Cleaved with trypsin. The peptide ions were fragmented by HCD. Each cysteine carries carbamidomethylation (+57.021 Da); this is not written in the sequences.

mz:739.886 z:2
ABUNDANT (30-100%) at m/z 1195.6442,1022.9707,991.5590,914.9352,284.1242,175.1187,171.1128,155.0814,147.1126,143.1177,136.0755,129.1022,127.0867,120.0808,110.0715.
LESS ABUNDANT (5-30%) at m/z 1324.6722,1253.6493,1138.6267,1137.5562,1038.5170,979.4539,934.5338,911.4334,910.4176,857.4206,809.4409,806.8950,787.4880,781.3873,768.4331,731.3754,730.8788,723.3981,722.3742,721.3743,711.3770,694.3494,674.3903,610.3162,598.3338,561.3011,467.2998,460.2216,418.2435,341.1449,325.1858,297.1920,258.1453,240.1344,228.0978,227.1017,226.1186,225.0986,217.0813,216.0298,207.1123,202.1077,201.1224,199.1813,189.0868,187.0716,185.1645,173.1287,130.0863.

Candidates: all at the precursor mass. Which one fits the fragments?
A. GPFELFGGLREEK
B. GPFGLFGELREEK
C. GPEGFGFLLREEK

C, sequence GPEGFGFLLREEK. The b and y ion matches total 6 for A, 6 for B and 13 for C.

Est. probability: 99%
Ion assignments: 120.0808 -> immonium F | 127.0867 -> a2 | 129.1022 -> y1-H2O | 130.0863 -> y1-NH3 | 147.1126 -> y1 | 155.0814 -> b2 | 258.1453 -> y2-H2O | 284.1242 -> b3 | 341.1449 -> b4 | 561.3011 -> y4 | 598.3338 -> y10²⁺ | 674.3903 -> y5 | 711.3770 -> y12²⁺ | 730.8788 -> p-H2O²⁺ | 731.3754 -> p-NH3²⁺ | 934.5338 -> y7 | 991.5590 -> y8 | 1138.6267 -> y9 | 1195.6442 -> y10 | 1324.6722 -> y11
Likely also present: GLSEDTTEETLKESFEGSVR (3+, m/z 738.68): 171.1128 -> b2 | 175.1187 -> y1 | 418.2435 -> y4 | 694.3494 -> y6 | 781.3873 -> y7 | 1038.5170 -> y9